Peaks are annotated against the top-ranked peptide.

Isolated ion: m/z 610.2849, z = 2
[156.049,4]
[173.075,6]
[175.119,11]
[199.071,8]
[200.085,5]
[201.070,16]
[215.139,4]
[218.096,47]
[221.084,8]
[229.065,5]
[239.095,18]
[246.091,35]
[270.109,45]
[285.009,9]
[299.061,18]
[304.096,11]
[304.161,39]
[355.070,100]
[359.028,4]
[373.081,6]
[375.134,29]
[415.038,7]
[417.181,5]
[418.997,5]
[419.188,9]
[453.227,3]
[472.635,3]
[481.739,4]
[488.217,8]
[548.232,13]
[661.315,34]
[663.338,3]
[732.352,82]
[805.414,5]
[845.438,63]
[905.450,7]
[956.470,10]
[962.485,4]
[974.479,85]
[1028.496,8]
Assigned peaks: 175.119 [y1] | 304.161 [y2] | 419.188 [y3] | 548.232 [y4] | 661.315 [y5] | 732.352 [y6] | 845.438 [y7] | 974.479 [y8] | 246.091 [b2] | 375.134 [b3] | 488.217 [b4] | 956.470 [y8-18] | 218.096 [a2] | 304.096 [internal C[Propionamide]E] | 417.181 [internal C[Propionamide]EI]
Top hit: AC[Propionamide]EIALEDER
Chance of being right: 75%

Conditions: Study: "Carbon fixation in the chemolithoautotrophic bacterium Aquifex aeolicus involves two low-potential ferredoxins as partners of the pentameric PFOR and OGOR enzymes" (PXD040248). Species sampled: Aquifex aeolicus. Shotgun proteomic profiling of the chemolithoautotrophic hyperthermophile Aquifex aeolicus grown on hydrogen, thiosulfate and CO2, to check which carbon fixation enzymes (reverse TCA cycle, putative Wood-Ljungdahl-like pathway) are produced. These two runs are duplicate total-protein extracts prepared with the S-Trap method; there is no experimental contrast. Conditions of this sample: strain: VF5; material: cells; medium: SME mineral medium with H2/CO2 and thiosulfate; time: late exponential phase; extract: soluble fraction. Peptides were generated by digestion with trypsin. The peptide ions were fragmented by HCD; the mass spectrometer was Q Exactive.